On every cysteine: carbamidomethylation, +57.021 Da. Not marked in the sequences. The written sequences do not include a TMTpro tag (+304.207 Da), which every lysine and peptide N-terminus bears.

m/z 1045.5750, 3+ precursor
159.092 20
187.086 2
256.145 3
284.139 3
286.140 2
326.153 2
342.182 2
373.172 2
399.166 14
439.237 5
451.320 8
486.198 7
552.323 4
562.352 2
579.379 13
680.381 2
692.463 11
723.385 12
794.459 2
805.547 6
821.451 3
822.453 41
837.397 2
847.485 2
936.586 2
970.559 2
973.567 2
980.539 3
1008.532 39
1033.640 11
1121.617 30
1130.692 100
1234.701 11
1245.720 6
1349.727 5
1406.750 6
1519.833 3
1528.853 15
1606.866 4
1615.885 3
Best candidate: TTSEVWLIDGLSPWDPPMLIQK
Posterior probability: 99%
Explained intensity: 97%; Bond coverage: 17 of 21; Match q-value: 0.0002; Protein's organism: Rattus norvegicus; Measured neutral mass: 3133.703 Da
Identified fragments: 451.320 (y1); 579.379 (y2); 692.463 (y3); 805.547 (y4); 936.586 (y5); 1033.640 (y6); 1130.692 (y7); 1245.720 (y8); 1528.853 (y10); 1615.885 (y11); 723.385 (b4); 822.453 (b5); 1008.532 (b6); 1121.617 (b7); 1234.701 (b8); 1349.727 (b9); 1406.750 (b10); 1519.833 (b11); 1606.866 (b12); 562.352 (y2-NH3); 794.459 (a5); 980.539 (a6); 256.145 (int PW-CO); 284.139 (int PW); 286.140 (int IDG); 326.153 (int PPM); 342.182 (int PML); 373.172 (int DGLS); 399.166 (int PWD); 439.237 (int PPML); 486.198 (int SPWD); 552.323 (int PPMLI); 680.381 (int PPMLIQ); 159.092 (imm W)

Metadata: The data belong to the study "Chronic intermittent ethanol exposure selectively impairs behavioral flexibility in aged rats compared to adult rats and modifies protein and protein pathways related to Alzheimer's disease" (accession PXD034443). Source species: Rattus norvegicus. Sample conditions: material: hippocampus; time: aged (70 weeks old at start); tmt mix: ethanol gavage and water gavage rats; fraction: 9. Proteolytic enzyme: trypsin. The measurements were made on Q Exactive HF.